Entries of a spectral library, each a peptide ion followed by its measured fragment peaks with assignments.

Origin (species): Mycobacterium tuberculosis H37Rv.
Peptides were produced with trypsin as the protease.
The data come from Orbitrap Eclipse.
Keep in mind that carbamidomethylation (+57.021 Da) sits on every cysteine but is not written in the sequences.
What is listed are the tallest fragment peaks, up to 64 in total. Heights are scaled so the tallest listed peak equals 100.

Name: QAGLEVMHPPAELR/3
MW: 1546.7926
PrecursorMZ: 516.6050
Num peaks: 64
110.071 33 H immonium
120.081 29
129.066 8 internal-AG
129.102 25
136.076 14
143.118 18 internal-GL-CO
147.113 10
155.081 12
155.118 18
171.113 10 internal-GL
175.119 46 y1+
181.665 12
183.076 9 b2-NH3+
183.149 7
185.165 13
187.144 9
199.180 16
200.103 10 b2+
201.123 10
203.121 24 internal-VM-CO
204.134 9
215.139 9
217.137 12
231.116 12 internal-VM
244.165 8
288.203 40 y2+
293.172 9 y5++
300.156 9 internal-GLE
317.219 14
325.187 7
330.191 31
341.698 30 y6++
352.199 9 b4-H2O+
353.185 7 b4-NH3+
374.712 8
401.215 98
410.231 11 y7++
462.248 9
481.242 13 b5-H2O+
498.317 8
503.280 12
532.281 11
580.311 13 b6-H2O+
581.298 8 b6-NH3+
585.335 22 y5+
587.385 15
589.803 10 y10++
591.293 28
617.309 9
651.361 8
658.413 13
659.416 25
668.249 8
682.388 100 y6+
690.361 34
711.350 15 b7-H2O+
748.417 8
772.495 12
803.445 52
804.434 10
805.437 38
819.459 19
820.440 11
934.477 10
Chance of being right: 0.99

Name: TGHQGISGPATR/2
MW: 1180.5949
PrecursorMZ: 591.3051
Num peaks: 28
110.071 11 H immonium
110.198 4
115.087 3
141.132 4
175.119 12 y1+
181.666 10
266.127 7 internal-HQ
280.486 5
296.105 5
296.137 23 b3+
313.162 7
424.195 11 b4+
433.004 5
439.438 5
439.956 7
442.002 5
452.758 6
494.754 10
501.277 10 y5+
512.271 30 y10++
527.332 100
582.298 13 parent-H2O++
582.791 13 parent-NH3++
588.312 19 y6+
619.323 9
758.418 56 y8+
869.458 10 y9-NH3+
886.475 31 y9+
Chance of being right: 0.99

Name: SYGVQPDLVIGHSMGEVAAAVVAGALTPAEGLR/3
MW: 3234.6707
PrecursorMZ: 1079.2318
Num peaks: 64
114.954 3
120.081 5
128.270 3
129.102 9 internal-GV-CO
136.076 6 Y immonium
157.097 5 internal-GV
169.097 5 internal-PA
175.119 16 y1+
177.101 5
181.653 6
181.671 8
185.128 7 internal-AL
200.104 5 internal-AGA
217.973 4
223.108 18 a2+
228.135 5 internal-VQ
251.103 13 b2+
284.197 4
298.140 8 internal-PAE
308.125 36 b3+
313.188 6 internal-VAAA
326.172 6 internal-PDL
345.225 20 y3+
355.160 5 internal-PAEG
379.198 14 a4+
382.839 4
386.539 4
407.194 13 b4+
415.355 4
425.239 5 internal-PDLV
450.240 5
535.250 8 b5+
536.269 8
625.331 9 y6-NH3+
642.359 49 y6+
646.284 6
673.337 5
689.850 5
698.298 5
699.378 6
704.396 5
712.318 7
723.388 5
732.400 11
743.404 33 y7+
811.385 9
856.491 33 y8+
902.975 5
927.526 17 y9+
940.514 6
959.495 5 b9+
984.548 100 y10+
1055.585 69 y11+
1136.551 19
1154.654 51 y12+
1235.615 11
1247.571 6
1253.724 15 y13+
1306.657 11
1324.756 7 y14+
1325.735 7
1377.684 10
1448.757 9
1893.800 6
Chance of being right: 0.99

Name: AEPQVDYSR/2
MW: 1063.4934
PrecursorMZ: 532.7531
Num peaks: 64
115.086 6
116.070 15
129.101 16
143.081 20
147.112 10
149.074 7
155.081 7
161.091 18
171.076 7
173.091 16 a2+
175.118 16 y1+
181.655 6
189.086 22
198.123 5
200.139 6
201.086 6 b2+
205.099 7
208.144 5
226.118 27
226.155 5
243.079 5
260.106 19
262.150 14 y2+
276.157 5
302.117 12
306.156 16
330.191 17
331.234 7
337.151 5
359.165 7
364.688 14
376.194 22
407.252 6
408.254 26
420.728 13
421.692 6
424.200 12 y7-NH3++
425.213 19 y3+
432.714 57 y7++
436.263 7
439.213 6
449.721 6
469.253 37
489.278 49
515.259 9
540.242 19 y4+
543.314 14
607.275 7
618.321 89
623.289 8
639.311 44 y5+
728.368 12
729.357 29
730.373 12
731.395 9
746.381 100
750.344 13 y6-NH3+
767.369 26 y6+
840.447 33
842.387 5
860.390 5
864.423 36 y7+
877.422 69
937.498 12
Chance of being right: 0.99